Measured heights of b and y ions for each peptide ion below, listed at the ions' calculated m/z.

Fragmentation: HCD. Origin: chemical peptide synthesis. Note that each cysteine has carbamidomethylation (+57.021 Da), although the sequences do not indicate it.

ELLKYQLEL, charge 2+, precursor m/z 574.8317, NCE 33
#1 132.102; 42 = y1
#2 243.134; 100 = b2
#3 261.145; 7 = y2
#4 356.218; 6 = b3
#5 374.229; 3 = y3
#6 388.221; 2 = b6 2+
#7 484.313; 3 = b4
#8 502.287; 2 = y4
#9 647.376; 10 = b5
#10 665.350; 2 = y5
#11 775.435; 34 = b6
#12 793.445; 11 = y6
#13 888.519; 16 = b7
#14 906.529; 14 = y7
#15 1017.562; 4 = b8

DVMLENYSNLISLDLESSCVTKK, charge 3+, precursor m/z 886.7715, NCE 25
#1 147.113; 5 = y1
#2 215.103; 62 = b2
#3 346.143; 98 = b3
#4 376.255; 5 = y3
#5 459.227; 31 = b4
#6 588.270; 17 = b5
#7 683.848; 12 = y12 2+
#8 740.390; 7 = y13 2+
#9 809.419; 12 = y7
#10 853.953; 10 = y15 2+
#11 865.376; 14 = b7
#12 897.469; 40 = y16 2+
#13 979.001; 31 = y17 2+
#14 1036.022; 67 = y18 2+
#15 1051.545; 10 = y9
#16 1100.544; 100 = y19 2+
#17 1157.086; 52 = y20 2+
#18 1166.572; 10 = y10
#19 1222.606; 21 = y21 2+
#20 1366.688; 21 = y12
#21 1479.772; 5 = y13

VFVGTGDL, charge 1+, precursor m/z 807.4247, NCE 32
#1 132.102; 13 = y1
#2 247.144; 100 = b2
#3 304.150; 14 = y3
#4 346.213; 9 = b3
#5 403.234; 6 = b4
#6 405.198; 17 = y4
#7 462.219; 22 = y5
#8 504.282; 3 = b5
#9 561.288; 28 = y6
#10 676.330; 4 = b7
#11 708.356; 2 = y7

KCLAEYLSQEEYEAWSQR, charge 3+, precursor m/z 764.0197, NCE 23
#1 175.119; 25 = y1
#2 303.178; 20 = y2
#3 390.210; 100 = y3
#4 439.726; 11 = b7 2+
#5 470.220; 21 = y7 2+
#6 576.289; 100 = y4
#7 599.262; 6 = y9 2+
#8 602.297; 30 = b5
#9 611.792; 48 = b10 2+
#10 647.326; 88 = y5
#11 663.291; 11 = y10 2+
#12 676.314; 55 = b11 2+
#13 757.845; 26 = b12 2+
#14 765.360; 40 = b6
#15 776.369; 86 = y6
#16 822.367; 30 = b13 2+
#17 857.885; 46 = b14 2+
#18 878.444; 61 = b7
#19 939.432; 73 = y7
#20 950.925; 20 = b15 2+
#21 965.476; 25 = b8
#22 1068.474; 45 = y8
#23 1093.535; 20 = b9
#24 1197.517; 25 = y9
#25 1222.577; 12 = b10
#26 1351.620; 18 = b11

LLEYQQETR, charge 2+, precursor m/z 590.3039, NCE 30
#1 175.119; 8 = y1
#2 227.175; 67 = b2
#3 276.167; 17 = y2
#4 331.167; 3 = y5 2+
#5 356.218; 20 = b3
#6 405.209; 13 = y3
#7 412.698; 6 = y6 2+
#8 477.220; 2 = y7 2+
#9 519.281; 2 = b4
#10 533.268; 27 = y4
#11 533.762; 6 = y8 2+
#12 661.326; 30 = y5
#13 824.390; 59 = y6
#14 953.432; 100 = y7
#15 1066.516; 12 = y8

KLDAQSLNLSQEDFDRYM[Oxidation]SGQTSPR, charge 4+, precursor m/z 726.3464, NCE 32
#1 175.119; 14 = y1
#2 242.186; 5 = b2
#3 272.172; 14 = y2
#4 278.658; 3 = b5 2+
#5 322.174; 8 = b6 2+
#6 357.213; 12 = b3
#7 359.204; 12 = y3
#8 378.716; 3 = b7 2+
#9 428.250; 11 = b4
#10 435.738; 17 = b8 2+
#11 460.251; 19 = y4
#12 492.280; 33 = b9 2+
#13 535.796; 13 = b10 2+
#14 556.309; 26 = b5
#15 588.310; 9 = y5
#16 599.785; 34 = y10 2+
#17 643.341; 52 = b6
#18 645.331; 17 = y6
#19 657.299; 22 = y11 2+
#20 730.833; 55 = y12 2+
#21 732.363; 25 = y7
#22 756.425; 23 = b7
#23 788.346; 88 = y13 2+
#24 852.868; 100 = y14 2+
#25 870.468; 91 = b8
#26 879.399; 4 = y8
#27 916.897; 71 = y15 2+
#28 960.413; 65 = y16 2+
#29 983.552; 20 = b9
#30 1016.955; 10 = y17 2+
#31 1042.462; 13 = y9
#32 1070.584; 8 = b10
#33 1073.977; 11 = y18 2+

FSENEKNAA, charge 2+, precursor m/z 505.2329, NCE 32
#1 161.092; 35 = y2
#2 235.108; 92 = b2
#3 275.135; 8 = y3
#4 364.150; 10 = b3
#5 403.230; 58 = y4
#6 425.190; 15 = b7 2+
#7 460.709; 12 = b8 2+
#8 478.193; 10 = b4
#9 532.273; 31 = y5
#10 607.236; 25 = b5
#11 646.315; 73 = y6
#12 735.331; 15 = b6
#13 775.358; 71 = y7
#14 849.374; 33 = b7
#15 862.390; 100 = y8
#16 920.411; 6 = b8